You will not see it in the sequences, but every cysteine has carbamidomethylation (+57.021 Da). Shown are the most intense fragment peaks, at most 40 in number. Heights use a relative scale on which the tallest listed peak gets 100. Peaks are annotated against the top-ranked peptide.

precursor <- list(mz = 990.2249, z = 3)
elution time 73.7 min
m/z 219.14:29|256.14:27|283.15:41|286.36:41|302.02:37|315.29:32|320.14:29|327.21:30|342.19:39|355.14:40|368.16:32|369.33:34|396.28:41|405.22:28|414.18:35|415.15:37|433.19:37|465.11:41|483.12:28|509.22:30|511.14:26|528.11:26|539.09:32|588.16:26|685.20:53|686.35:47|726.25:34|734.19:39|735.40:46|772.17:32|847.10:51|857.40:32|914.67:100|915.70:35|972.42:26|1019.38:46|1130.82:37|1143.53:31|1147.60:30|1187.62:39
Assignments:
588.16: y5
685.20: y6 +P
914.67: y16(2+)
1130.82: y20(2+)
1187.62: y21(2+) +L
315.29: b4
483.12: b6 +PA
Sequence: SIGGPAILATFIPSAVVYYHLLPNDIVK 0.90
Mods: none
Elemental formula: C142H222N32O37
Calculated mass: 2967.6474 Da
Precursor error: +1.9 ppm
Matched intensity: 21%
Bond coverage: 7 of 27
Protein: Citrate/malate-proton symporter (cimH, P94363)
Protein positions: 87-114
Neutral mass: 2967.653 Da

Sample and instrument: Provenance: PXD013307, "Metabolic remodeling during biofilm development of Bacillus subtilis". The sample is from Bacillus subtilis subsp. subtilis NCIB 3610 = ATCC 6051 = DSM 10. Experimental condition: strain: NCIB 3610; material: pellicle biofilm cells; time: 32 h. Proteins were digested with trypsin. Fragmentation technique: HCD. Low-resolution MS/MS; allow 0.5 m/z on fragment masses.